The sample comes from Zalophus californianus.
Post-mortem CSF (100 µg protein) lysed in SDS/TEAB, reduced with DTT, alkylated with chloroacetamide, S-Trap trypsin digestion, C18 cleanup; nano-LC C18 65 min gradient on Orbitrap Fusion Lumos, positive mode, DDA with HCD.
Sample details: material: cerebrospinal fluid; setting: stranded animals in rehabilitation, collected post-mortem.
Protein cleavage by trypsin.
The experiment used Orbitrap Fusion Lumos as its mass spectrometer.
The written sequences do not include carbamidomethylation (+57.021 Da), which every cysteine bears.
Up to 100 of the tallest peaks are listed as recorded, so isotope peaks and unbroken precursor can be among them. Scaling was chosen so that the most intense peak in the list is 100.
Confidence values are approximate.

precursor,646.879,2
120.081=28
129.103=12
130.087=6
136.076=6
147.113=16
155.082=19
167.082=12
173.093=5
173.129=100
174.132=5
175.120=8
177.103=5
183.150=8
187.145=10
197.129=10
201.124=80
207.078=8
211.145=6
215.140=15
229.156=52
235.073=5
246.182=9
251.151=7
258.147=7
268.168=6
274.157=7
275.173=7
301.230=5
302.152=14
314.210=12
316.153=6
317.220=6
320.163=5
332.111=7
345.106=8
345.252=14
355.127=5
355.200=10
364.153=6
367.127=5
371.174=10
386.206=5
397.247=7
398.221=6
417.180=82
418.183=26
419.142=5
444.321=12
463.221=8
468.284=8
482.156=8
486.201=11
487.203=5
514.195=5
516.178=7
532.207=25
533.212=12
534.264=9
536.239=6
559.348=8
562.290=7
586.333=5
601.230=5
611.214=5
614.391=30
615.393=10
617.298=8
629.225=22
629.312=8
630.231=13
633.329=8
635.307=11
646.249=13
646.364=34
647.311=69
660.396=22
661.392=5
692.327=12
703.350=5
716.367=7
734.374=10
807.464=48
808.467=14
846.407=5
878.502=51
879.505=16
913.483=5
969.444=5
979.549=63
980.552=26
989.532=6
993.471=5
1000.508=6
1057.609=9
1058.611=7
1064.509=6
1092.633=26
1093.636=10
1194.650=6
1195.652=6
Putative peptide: SLLTAFTDVVVK
P(correct): 99%
Other contenders: n/a
Chemical formula: C60H101N13O18
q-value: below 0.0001
Protein: Afamin isoform X1 (AFM, A0A6J2DHZ3)
Location: 568-579
Taxon: Zalophus californianus
Measured neutral mass: 1291.743 Da
Stretches of unproven order: S1-L2
Ion assignments: a2 at 173.129, b2 at 201.124, y9 at 979.549, y2-NH3 at 229.156, y8 at 878.502, y7 at 807.464, imm(F) at 120.081, y10 at 1092.633, y9 M+1 at 980.552, y6 at 660.396, int TA-H2O at 155.082, y1 at 147.113, y8 M+1 at 879.505, int LT at 215.140, int TAF-H2O at 302.152, y7 M+1 at 808.467, y3 at 345.252, b3 at 314.210, y1-H2O at 129.103, y4 at 444.321, int LT-CO at 187.145, y10 M+1 at 1093.636, int LT-H2O at 197.129, y2 at 246.182, int FTDV at 463.221, y5 at 559.348, b5-H2O at 468.284, b4-H2O at 397.247, y1-NH3 at 130.087, int FTD at 364.153, int TDV at 316.153, a2 M+1 at 174.132, int TA at 173.093, int TAF at 320.163